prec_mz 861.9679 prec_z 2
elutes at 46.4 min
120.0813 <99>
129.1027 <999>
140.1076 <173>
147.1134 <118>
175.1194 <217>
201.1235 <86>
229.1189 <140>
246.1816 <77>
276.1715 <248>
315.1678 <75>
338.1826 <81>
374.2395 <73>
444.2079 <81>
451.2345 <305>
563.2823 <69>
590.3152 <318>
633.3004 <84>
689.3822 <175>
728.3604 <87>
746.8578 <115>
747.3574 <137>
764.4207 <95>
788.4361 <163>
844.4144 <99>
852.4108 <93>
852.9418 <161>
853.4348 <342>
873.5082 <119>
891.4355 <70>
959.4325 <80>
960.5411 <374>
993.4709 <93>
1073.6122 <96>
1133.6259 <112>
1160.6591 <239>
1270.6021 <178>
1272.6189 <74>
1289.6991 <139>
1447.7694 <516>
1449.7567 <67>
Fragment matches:
| m/z | ion |
|---|---|
| 147.1134 | y1 +K |
| 246.1816 | y2 +V |
| 374.2395 | y3 +Q |
| 590.3152 | y5 +SE |
| 689.3822 | y6 +V |
| 873.5082 | y7 +K(+56.03) |
| 960.5411 | y8 +S |
| 1073.6122 | y9 +I |
| 1160.6591 | y10 +S |
| 1289.6991 | y11 +E |
| 1447.7694 | y13 +GT |
| 788.4361 | y14++ +K |
| 276.1715 | b2 +FK |
| 563.2823 | b5 +GTE |
| 1133.6259 | b10 |
| 129.1027 | y1-H2O |
| 201.1235 | internal SI |
| 444.2079 | internal VSEQ |
| 120.0813 | imm. F |
Sequence: FKGTESISK(+56.03)VSEQVK
Estimated probability: 0.90
PTMs: propionylation on K9; Elemental formula: C76H127N19O26; Theoretical neutral mass: 1721.9200 Da; Error: +0.7 ppm; Share of listed intensity explained: 60%; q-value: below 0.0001; Protein: Peptidyl-prolyl cis-trans isomerase FKBP3 (FKBP3, Q00688); Protein positions: 72-86; Protein's organism: Homo sapiens; Precursor neutral mass: 1721.921 Da; Stretches of unproven order: G3-T4, S11-E12

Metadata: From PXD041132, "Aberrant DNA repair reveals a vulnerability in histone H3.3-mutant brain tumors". The biological source of the sample is Homo sapiens. Sample details: strain: U2OS; material: cells (histone gel bands from total extract). Proteolytic enzyme: trypsin. MS instrument: Q Exactive HF | fragmentation: HCD.